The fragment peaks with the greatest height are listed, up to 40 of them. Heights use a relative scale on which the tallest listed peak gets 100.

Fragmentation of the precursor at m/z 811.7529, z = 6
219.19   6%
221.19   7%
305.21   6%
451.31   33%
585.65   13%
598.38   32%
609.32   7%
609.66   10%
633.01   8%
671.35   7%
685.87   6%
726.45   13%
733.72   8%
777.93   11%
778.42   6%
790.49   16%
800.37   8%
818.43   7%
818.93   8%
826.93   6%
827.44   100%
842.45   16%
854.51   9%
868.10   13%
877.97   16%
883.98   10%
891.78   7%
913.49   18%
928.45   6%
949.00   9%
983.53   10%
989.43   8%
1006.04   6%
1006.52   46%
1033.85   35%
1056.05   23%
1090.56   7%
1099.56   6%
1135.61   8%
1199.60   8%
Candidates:
* (itraq8)-M(ox)EEK(itraq8)VEALEAAADVSAEM(ox)GALGANALPGSAASSLEQQFK(itraq8) - 90%
Modified residues: an iTRAQ 8-plex tag on the N-terminus, oxidation on M1, an iTRAQ 8-plex tag on K4, oxidation on M18 and an iTRAQ 8-plex tag on K39
Share of listed intensity explained: 68%
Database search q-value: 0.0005
Source protein: PspA/IM30 family protein (PTTT1_LOCUS54955, A0A8J9U0R0)
Stretches of unproven order: M1-E6, A7-L8, A16-E17, M18-A25, P27-L34
Fragment matches: 451.31 -> y1, 598.38 -> y2, 726.45 -> y3, 854.51 -> y4, 983.53 -> y5, 827.44 -> y13 2+, 883.98 -> y14 2+, 685.87 -> b6 2+, 777.93 -> b8 2+, 842.45 -> b9 2+, 877.97 -> b10 2+, 913.49 -> b11 2+, 949.00 -> b12 2+, 1006.52 -> b13 2+, 1056.05 -> b14 2+, 1099.56 -> b15 2+, 1199.60 -> b17 2+, 818.43 -> y13-H2O 2+, 818.93 -> y13-NH3 2+, 1090.56 -> b15-H2O 2+, 305.21 -> cleaved tag

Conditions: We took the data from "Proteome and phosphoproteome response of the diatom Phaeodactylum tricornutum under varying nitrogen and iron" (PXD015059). Sampled organism(s): Phaeodactylum tricornutum. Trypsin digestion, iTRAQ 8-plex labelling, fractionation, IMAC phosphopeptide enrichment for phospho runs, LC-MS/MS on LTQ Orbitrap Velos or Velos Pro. Recorded for this sample: material: cells. The protease used was trypsin. Tandem mass spectra were obtained on LTQ Orbitrap Velos.